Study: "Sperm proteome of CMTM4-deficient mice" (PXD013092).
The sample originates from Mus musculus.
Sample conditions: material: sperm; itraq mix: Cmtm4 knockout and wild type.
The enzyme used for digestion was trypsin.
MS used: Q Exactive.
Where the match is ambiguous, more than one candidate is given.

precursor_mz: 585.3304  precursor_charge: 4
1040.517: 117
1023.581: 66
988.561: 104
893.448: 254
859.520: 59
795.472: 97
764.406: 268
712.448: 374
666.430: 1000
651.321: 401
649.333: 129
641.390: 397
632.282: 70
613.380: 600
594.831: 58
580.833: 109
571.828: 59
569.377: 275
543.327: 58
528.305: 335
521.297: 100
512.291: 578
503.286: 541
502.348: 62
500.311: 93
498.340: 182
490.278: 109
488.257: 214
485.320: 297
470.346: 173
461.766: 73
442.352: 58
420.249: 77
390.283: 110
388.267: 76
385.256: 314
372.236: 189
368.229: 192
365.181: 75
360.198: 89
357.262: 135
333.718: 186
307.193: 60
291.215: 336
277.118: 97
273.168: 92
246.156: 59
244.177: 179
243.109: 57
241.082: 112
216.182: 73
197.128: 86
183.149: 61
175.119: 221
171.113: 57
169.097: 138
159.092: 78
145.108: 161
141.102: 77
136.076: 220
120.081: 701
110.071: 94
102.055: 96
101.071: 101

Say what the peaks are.
imm(Q) (101.071), imm(E) (102.055), imm(H) (110.071), imm(F) (120.081), int PA-CO (141.102), whole tag (145.108), int PA (169.097), int IG (171.113), y1 (175.119), a1 (216.182), int GGQ (243.109), b1 (244.177), y6^2 (333.718), y3-NH3 (368.229), y3 (385.256), b6^2 (420.249), b7-H2O^2 (461.766), y4 (498.340), a3 (500.311), b8-H2O^2 (512.291), b8^2 (521.297), b3 (528.305), y5 (569.377), precursor-H2O^4 (580.833), b9^2 (594.831), b4 (641.390), y6 (666.430), y7 (795.472), b8-H2O (1023.581)

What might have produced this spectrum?
(+144.10)-VFHLPTTTFIGGQEPALPLR
Reliability: high
Lower-ranked matches: none close